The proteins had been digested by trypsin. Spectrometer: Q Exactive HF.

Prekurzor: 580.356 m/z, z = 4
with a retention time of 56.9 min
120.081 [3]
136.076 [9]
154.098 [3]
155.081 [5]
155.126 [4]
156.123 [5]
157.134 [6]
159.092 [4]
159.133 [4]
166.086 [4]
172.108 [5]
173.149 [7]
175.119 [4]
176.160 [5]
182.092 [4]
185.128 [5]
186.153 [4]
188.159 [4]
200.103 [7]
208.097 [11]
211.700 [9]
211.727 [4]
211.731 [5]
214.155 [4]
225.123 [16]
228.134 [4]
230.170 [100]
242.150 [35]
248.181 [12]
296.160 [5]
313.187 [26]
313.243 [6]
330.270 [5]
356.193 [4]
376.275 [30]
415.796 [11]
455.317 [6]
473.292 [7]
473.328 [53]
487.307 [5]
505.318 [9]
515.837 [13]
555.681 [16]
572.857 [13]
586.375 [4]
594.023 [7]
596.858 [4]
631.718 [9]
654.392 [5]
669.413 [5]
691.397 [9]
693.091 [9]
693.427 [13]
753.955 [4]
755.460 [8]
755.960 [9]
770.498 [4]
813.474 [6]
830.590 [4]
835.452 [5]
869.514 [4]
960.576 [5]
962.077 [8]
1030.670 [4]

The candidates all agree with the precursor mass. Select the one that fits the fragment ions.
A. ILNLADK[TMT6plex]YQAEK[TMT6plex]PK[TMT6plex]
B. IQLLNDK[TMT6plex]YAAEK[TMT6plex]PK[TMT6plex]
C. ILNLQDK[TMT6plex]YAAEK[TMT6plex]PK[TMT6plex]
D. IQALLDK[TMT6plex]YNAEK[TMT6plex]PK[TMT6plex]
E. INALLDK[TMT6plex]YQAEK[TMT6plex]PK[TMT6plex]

Option D: IQALLDK[TMT6plex]YNAEK[TMT6plex]PK[TMT6plex]. b and y ions matched: 6 for A, 8 for B, 6 for C, 14 for D and 7 for E.

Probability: 0.99
Peak annotations:
* 230.170 = whole tag
* 473.328 = y2
* 242.150 = b2
* 376.275 = y1
* 313.187 = b3
* 225.123 = b2-NH3
* 555.681 = y8^3
* 572.857 = y6^2
* 693.427 = y12^3+i
* 515.837 = y5^2
* 415.796 = y3^2
* 136.076 = Imm-Y
* 631.718 = y10^3
* 693.091 = y12^3
* 594.023 = y9^3
* 200.103 = internal QA
* 473.292 = internal DK[TMT6plex]
* 455.317 = y2-H2O
* 157.134 = internal AL-CO
* 172.108 = internal QA-CO
* 296.160 = b3-NH3
* 185.128 = internal AL
* 669.413 = y11^3
* 487.307 = internal EK[TMT6plex]
* 214.155 = a2
* 586.375 = internal LDK[TMT6plex]
* 830.590 = y3
* 1030.670 = y5